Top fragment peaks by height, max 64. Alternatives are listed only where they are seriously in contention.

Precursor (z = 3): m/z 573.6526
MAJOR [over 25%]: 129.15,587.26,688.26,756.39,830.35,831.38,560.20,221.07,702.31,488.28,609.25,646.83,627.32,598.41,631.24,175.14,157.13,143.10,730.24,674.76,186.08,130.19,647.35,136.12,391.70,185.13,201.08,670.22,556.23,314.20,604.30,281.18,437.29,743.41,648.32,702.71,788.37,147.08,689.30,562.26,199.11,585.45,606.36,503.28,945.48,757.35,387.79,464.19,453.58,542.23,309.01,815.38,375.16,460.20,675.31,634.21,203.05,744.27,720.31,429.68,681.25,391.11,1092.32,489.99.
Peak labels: y1 +K at 147.08, y4 +EVD at 489.99, y6 +PT at 688.26, y11(2+) at 598.41, y12(2+) +P at 646.83, b2 +GK at 186.08, b9(2+) at 460.20, b13(3+) at 453.58, b12-H2O(2+) at 606.36, b14-H2O(2+) at 720.31, y6 13C at 689.30
Top hit: GKLQPGLHSIPTEVDK (99%)
PTMs: none
Theoretical neutral mass: 1717.9363 Da
Intensity explained: 17%
Cleavages seen: 8 of 15
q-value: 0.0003
Organism: Trichodesmium erythraeum
Order not fixed by the main ion series: G1-K2, L3-Q4, G6-S9, P11-T12, V14-D15

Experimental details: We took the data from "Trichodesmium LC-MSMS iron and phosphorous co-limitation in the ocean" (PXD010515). The sample was taken from Trichodesmium erythraeum IMS101. The sample: strain: IMS101. Digestion enzyme: trypsin. Which instrument? Orbitrap Fusion. Low-resolution MS/MS; allow 0.5 m/z on fragment masses.